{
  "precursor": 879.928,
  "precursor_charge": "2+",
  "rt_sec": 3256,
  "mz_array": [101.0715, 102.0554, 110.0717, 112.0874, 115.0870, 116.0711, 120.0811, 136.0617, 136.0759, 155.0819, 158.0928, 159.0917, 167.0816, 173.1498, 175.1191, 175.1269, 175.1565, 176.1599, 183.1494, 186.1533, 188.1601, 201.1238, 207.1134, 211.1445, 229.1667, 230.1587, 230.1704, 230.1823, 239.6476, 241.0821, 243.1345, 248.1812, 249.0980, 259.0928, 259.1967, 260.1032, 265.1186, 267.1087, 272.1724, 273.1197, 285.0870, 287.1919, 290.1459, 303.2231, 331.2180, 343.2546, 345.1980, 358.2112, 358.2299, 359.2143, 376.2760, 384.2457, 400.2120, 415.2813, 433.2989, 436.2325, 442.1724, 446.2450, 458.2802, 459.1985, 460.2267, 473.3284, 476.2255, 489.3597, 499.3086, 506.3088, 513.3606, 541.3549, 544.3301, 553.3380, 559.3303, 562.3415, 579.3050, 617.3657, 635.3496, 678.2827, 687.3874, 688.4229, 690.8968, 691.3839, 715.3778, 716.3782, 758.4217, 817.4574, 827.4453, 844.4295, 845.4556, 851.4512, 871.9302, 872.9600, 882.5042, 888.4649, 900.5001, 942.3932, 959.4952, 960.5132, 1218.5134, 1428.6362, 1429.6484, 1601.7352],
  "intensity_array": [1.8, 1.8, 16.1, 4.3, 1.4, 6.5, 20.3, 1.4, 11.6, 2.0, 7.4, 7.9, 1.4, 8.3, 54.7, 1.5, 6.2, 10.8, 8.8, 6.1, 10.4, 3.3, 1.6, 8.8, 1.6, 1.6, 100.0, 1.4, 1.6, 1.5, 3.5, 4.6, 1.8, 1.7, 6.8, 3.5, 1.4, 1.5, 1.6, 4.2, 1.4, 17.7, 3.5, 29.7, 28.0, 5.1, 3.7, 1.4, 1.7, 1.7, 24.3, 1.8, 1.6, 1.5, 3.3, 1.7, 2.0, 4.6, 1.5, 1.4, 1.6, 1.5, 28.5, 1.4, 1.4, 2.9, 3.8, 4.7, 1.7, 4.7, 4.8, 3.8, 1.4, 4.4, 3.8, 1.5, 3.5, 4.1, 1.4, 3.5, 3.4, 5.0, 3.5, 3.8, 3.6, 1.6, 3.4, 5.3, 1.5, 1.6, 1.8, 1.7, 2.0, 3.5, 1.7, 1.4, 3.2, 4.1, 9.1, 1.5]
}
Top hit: (tmt)-TPLFETYSDWDR (prob. 99%)
PTMs: a TMT 6/10/11-plex tag on the N-terminus; Cleavages seen: 8 of 11; Protein: Myotubularin-related protein 10 (Mtmr10, Q7TPM9); Precursor neutral mass: 1757.841 Da; Residues the ladder does not order: P2-L3, T6-Y7, S8-D9
Fragment assignments: [(102.0554, "Imm-E"), (112.0874, "Imm-R-NH3"), (120.0811, "Imm-F"), (136.0759, "Imm-Y"), (158.0928, "y1-NH3"), (159.0917, "Imm-W"), (175.1191, "y1"), (230.1704, "whole tag"), (273.1197, "y2-NH3"), (290.1459, "y2"), (303.2231, "a1"), (331.2180, "b1"), (358.2112, "internal PLF"), (459.1985, "y3-NH3"), (476.2255, "y3"), (513.3606, "a3"), (541.3549, "b3"), (678.2827, "y5"), (688.4229, "b4"), (900.5001, "b6-H2O"), (942.3932, "y7"), (1218.5134, "y9"), (1428.6362, "y11")]

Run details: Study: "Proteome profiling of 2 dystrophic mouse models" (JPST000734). The material is from Mus musculus. Sample details: strain: C57BL/6 background; material: tibialis anterior muscle; health: mixed: healthy and Duchenne muscular dystrophy models; time: 16 weeks of age; multiplexed genotypes: wild type, mdx, mdx52 (3 mice each); fraction: IEF fraction 21. For digestion, trypsin was used. Run on Q Exactive, fragmented with HCD.